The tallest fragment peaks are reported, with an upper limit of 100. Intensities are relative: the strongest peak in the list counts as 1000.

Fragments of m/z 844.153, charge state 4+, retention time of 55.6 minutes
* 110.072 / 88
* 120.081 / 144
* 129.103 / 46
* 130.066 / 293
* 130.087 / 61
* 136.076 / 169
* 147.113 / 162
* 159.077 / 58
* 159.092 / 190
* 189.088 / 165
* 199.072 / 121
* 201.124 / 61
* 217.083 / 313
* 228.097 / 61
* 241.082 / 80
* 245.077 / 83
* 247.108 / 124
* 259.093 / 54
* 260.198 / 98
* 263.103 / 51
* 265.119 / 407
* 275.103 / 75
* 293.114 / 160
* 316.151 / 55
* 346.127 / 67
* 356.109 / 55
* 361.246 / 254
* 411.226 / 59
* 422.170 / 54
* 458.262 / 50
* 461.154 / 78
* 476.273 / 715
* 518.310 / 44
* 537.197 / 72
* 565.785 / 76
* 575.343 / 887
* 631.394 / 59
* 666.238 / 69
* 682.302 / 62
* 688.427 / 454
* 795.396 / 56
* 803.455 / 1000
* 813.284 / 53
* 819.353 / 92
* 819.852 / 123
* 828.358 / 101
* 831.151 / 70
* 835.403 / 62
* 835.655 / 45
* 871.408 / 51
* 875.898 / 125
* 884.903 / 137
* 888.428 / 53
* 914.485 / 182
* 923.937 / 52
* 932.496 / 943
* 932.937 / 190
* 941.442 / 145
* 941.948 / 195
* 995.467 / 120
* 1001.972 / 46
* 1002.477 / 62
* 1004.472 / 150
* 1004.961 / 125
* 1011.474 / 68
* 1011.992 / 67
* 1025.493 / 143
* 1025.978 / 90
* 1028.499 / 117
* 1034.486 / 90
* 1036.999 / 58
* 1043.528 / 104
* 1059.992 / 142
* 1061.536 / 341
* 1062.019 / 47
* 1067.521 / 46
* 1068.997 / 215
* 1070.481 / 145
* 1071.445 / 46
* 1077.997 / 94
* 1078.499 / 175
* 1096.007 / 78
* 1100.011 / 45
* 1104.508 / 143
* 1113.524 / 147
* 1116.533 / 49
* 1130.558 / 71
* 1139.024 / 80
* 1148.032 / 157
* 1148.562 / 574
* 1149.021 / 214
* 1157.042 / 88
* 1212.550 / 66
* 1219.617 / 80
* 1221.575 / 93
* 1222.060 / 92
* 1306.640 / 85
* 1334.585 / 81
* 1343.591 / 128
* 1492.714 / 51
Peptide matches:
#1 EYFDEM[Oxidation]KEYGPIHILWSASEEDLVDTLK	0.99
Modified residues: oxidation on M6
Chemical formula: C153H225N33O51S
Backbone bonds with an ion: 16 of 27
Order taken from the database: E1-Y2, F3-H13
Annotation:
y7: 803.455
y8: 932.496
y5: 575.343
y4: 476.273
y10: 1148.562
y6: 688.427
a2: 265.119
y9: 1061.536
int(SE): 217.083
y3: 361.246
b17-H2O^2: 1068.997
b15^2+i: 941.948
Imm-W: 159.092
b15-NH3^2: 932.937
y8-H2O: 914.485
b17^2+i: 1078.499
Imm-Y: 136.076
int(SE-CO): 189.088
y1: 147.113
b2: 293.114
b19-H2O^2: 1148.032
b18^2: 1113.524
b15^2: 941.442
Imm-F: 120.081
b18-H2O^2: 1104.508
b14^2: 884.903
b22^2: 1343.591
b14-H2O^2: 875.898
b13-NH3^2: 819.852
int(SE-H2O): 199.072
y9-H2O: 1043.528
b13^2: 828.358
y2: 260.198
b17^2: 1077.997
b13-H2O^2: 819.353
b16^2: 1034.486
b16-NH3^2: 1025.978
b19^2: 1157.042
Imm-H: 110.072
y12: 1306.640
int(DE): 245.077
b22-H2O^2: 1334.585
y11: 1219.617
int(EE-H2O): 241.082
int(SEED): 461.154
y10-H2O^2: 565.785
b2-H2O: 275.103
b4-H2O: 537.197
y10-H2O: 1130.558
b5-H2O: 666.238
int(SEE): 346.127
b20-H2O^2: 1212.550
y1-NH3: 130.087
int(SA): 159.077
int(VDT): 316.151
int(EE): 259.093
b3-H2O: 422.170
b6-H2O: 813.284
int(FD): 263.103
y13: 1492.714
y4-H2O: 458.262
y1-H2O: 129.103

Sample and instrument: The sample analysed here came from Homo sapiens. Digested with trypsin. For these spectra the fragmentation method was HCD.